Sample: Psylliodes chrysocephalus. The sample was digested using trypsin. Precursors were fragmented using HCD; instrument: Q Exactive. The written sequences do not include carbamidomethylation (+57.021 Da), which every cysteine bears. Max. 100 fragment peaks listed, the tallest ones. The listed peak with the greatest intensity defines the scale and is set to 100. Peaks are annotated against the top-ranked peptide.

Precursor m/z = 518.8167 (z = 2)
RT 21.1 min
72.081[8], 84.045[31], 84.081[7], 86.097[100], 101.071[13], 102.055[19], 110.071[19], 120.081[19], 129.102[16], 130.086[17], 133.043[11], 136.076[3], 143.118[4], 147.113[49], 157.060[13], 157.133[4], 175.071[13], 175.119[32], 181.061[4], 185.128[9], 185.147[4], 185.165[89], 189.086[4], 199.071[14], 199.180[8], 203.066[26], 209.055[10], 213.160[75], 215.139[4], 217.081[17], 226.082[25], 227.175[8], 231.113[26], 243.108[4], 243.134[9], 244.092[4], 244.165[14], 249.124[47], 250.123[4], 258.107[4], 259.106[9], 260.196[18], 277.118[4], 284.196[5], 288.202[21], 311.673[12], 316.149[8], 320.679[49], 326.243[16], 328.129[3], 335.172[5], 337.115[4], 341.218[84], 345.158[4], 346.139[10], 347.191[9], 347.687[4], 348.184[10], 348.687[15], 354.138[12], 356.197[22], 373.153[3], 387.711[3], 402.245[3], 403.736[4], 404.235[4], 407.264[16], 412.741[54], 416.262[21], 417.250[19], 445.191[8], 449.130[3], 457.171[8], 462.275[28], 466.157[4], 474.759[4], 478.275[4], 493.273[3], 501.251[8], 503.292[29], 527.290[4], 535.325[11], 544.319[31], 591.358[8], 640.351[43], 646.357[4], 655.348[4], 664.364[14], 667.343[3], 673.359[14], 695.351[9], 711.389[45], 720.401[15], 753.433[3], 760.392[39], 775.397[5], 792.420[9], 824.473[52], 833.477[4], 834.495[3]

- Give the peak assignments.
  y1 +R (175.119), y2 +L (288.202), y3 +N (402.245), y4 +T (503.292), y5 +H (640.351), y5 2+ (320.679), y6 +A (711.389), y6 2+ (356.197), y7 +L (824.473), y7 2+ (412.741), y8 2+ +V (462.275), b2 +IV (213.160), b3 +L (326.243), y5-H2O 2+ (311.673), y6-H2O 2+ (347.191), y6-NH3 2+ (347.687), y7-H2O 2+ (403.736), a2 (185.165), internal LA-CO (157.133), internal LA (185.128), internal VLA (284.196), imm. V (72.081), imm. L/I (86.097), imm. H (110.071), y7-H2O 2+ M+1 (404.235)

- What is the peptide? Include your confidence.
  IVLAHTNLR
Reliability: 0.99

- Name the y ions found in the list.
  y1, y2, y3, y4, y5, y6, y7 and y8.

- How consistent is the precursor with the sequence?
  The deviation from the calculated m/z of 518.8167 is -0.1 ppm.

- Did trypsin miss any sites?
  None were missed.